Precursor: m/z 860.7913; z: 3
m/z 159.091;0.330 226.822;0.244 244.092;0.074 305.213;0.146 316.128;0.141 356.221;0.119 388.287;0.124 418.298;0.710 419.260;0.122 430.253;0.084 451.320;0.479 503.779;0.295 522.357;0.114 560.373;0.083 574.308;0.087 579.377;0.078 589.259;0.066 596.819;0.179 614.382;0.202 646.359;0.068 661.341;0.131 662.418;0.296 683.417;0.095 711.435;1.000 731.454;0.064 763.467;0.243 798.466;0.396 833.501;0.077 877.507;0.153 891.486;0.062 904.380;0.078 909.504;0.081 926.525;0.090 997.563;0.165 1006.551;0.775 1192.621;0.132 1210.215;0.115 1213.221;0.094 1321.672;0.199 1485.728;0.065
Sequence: (tmtpro)-LPFTNEWEYVAQSPYK(tmtpro)
ID confidence: 0.99
Mods: a TMTpro tag on the N-terminus and a TMTpro tag on K16
Mass error: -1.4 ppm
Explained intensity: 72%
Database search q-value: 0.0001
Protein: Sulfatase-modifying factor enzyme-like domain-containing protein (Bd2607, Q6MK09)
Protein's organism: Bdellovibrio bacteriovorus
Measured neutral mass: 2579.352 Da
Order not fixed by the main ion series: P2-F3, Y9-V10
Assignments: [(159.091, "imm(W)"), (244.092, "internal-NE"), (305.213, "intact tag"), (316.128, "internal-EW"), (356.221, "y3++"), (418.298, "b1"), (451.320, "y1"), (589.259, "internal-PFTNE"), (614.382, "y2"), (662.418, "b3"), (711.435, "y3"), (763.467, "b4"), (798.466, "y4"), (877.507, "b5"), (909.504, "y5-NH3"), (926.525, "y5"), (997.563, "y6"), (1006.551, "b6"), (1192.621, "b7"), (1321.672, "b8")]

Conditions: The sample was sourced from Bdellovibrio bacteriovorus HD100. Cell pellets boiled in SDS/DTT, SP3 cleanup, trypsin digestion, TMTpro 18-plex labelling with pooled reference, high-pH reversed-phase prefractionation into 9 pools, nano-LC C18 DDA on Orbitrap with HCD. Sample details: strain: HD100 and K-12 MG1655; material: cell pellet; genotype: wild type; medium: Ca/HEPES buffer. Protease used: trypsin. Instrument used: Orbitrap Fusion Lumos.